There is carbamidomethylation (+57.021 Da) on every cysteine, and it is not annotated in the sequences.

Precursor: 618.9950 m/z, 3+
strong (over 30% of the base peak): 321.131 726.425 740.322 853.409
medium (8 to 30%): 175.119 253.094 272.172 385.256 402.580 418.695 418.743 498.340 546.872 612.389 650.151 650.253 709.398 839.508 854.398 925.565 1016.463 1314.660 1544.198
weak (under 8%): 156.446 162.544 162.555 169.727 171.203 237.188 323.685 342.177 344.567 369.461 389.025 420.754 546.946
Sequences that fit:
1) DHATLSDLYLNNIIPR - 99%
Modified residues: none | Molecular formula: C82H131N23O26 | Calculated mass: 1853.9636 Da | Error: -0.2 ppm | Bonds covered: 10 of 15 | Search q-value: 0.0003 | Residues whose order the peaks leave open: D1-H2, A3-D7
Interpreted peaks: 175.119 y1 | 253.094 b2 | 272.172 y2 | 342.177 int(LNN) | 385.256 y3 | 498.340 y4 | 612.389 y5 | 709.398 y6-17 | 726.425 y6 | 740.322 b7 | 839.508 y7 | 853.409 b8 | 1016.463 b9

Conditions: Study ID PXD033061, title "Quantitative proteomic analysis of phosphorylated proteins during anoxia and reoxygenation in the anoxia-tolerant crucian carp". The sample analysed here came from Carassius carassius. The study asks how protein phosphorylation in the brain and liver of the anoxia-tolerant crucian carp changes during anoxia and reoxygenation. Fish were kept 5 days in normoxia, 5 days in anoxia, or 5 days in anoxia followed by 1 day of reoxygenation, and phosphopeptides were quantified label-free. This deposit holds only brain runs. Sample details: material: brain; extract: phosphopeptides (TiO2 enrichment). The peptides result from digestion with trypsin. Which instrument? Q Exactive.